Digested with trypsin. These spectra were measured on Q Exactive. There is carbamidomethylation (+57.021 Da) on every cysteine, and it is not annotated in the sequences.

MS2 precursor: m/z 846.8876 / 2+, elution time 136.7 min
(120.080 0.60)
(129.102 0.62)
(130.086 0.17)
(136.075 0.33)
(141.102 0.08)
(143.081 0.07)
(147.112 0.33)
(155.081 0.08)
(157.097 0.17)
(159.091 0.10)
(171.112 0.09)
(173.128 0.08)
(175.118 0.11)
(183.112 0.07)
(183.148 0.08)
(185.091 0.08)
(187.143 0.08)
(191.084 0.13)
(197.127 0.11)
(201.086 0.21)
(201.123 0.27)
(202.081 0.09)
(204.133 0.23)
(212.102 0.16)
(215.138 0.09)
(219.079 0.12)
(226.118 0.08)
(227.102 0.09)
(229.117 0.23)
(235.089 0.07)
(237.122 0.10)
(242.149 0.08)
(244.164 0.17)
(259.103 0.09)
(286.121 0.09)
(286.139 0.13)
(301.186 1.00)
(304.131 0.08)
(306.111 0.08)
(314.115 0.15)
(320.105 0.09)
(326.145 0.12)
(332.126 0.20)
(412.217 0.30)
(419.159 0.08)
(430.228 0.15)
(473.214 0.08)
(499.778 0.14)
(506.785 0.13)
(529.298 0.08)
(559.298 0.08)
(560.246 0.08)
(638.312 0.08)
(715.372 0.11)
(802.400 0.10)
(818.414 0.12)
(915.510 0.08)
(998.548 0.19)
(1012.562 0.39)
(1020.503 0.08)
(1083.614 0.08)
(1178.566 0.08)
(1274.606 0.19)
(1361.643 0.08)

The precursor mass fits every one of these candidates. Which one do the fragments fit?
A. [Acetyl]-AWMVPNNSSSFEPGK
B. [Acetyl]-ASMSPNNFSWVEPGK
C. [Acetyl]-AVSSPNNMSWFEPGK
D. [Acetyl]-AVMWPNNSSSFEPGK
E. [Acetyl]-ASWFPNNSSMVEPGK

Candidate B, [Acetyl]-ASMSPNNFSWVEPGK. Matched b and y ions: 4 for A, 12 for B, 4 for C, 4 for D and 6 for E.

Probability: 0.99
Peak assignments: 120.080 (F immonium), 129.102 (y1-H2O), 130.086 (y1-NH3), 147.112 (y1), 155.081 (int. PG), 157.097 (int. SP-CO), 159.091 (W immonium), 185.091 (int. SP), 191.084 (int. SM-CO), 201.086 (b2), 201.123 (int. VE-CO), 204.133 (y2), 212.102 (int. PN), 219.079 (int. SM), 227.102 (int. EP), 229.117 (int. VE), 301.186 (y3), 304.131 (a3), 306.111 (int. SMS), 314.115 (b3-H2O), 326.145 (int. PNN), 332.126 (b3), 412.217 (y4-H2O), 419.159 (b4), 430.228 (y4), 473.214 (int. PNNF), 529.298 (y5), 560.246 (int. PNNFS), 715.372 (y6), 802.400 (y7), 1274.606 (y11), 1361.643 (y12)